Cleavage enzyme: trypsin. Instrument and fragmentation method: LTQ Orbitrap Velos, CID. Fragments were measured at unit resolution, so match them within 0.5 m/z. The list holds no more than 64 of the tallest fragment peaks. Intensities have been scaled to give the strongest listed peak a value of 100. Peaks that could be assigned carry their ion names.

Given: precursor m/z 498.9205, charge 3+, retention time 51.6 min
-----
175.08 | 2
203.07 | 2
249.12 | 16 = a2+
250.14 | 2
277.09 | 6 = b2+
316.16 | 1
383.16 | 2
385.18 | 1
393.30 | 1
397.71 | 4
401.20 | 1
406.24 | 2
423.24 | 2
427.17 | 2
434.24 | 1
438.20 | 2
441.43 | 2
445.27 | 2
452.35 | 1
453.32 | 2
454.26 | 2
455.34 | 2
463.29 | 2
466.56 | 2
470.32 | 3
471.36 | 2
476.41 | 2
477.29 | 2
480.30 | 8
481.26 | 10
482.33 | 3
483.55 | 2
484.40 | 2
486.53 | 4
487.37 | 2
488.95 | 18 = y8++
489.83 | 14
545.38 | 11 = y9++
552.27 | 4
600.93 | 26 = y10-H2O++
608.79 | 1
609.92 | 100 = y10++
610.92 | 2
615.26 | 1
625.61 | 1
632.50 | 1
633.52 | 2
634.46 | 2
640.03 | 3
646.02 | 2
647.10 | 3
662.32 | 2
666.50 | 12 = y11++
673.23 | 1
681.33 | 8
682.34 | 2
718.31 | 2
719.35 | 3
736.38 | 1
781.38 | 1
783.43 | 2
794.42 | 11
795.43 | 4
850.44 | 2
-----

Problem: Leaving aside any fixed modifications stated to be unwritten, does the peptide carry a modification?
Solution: No, none to report.

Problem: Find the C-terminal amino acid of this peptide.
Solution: Lysine, K.

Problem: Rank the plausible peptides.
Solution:
#1 YIELYEHITGEK | 99%

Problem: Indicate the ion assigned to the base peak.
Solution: The peak at m/z 609.92 comes from y10++, that is, the last 10 residues (ELYEHITGEK), charge 2+.

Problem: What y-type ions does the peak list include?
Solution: y8, y9, y10 and y11.

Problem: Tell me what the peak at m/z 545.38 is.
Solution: m/z 545.38 is due to y9++, that is, the last 9 residues (LYEHITGEK), charge 2+.

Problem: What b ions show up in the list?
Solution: b2.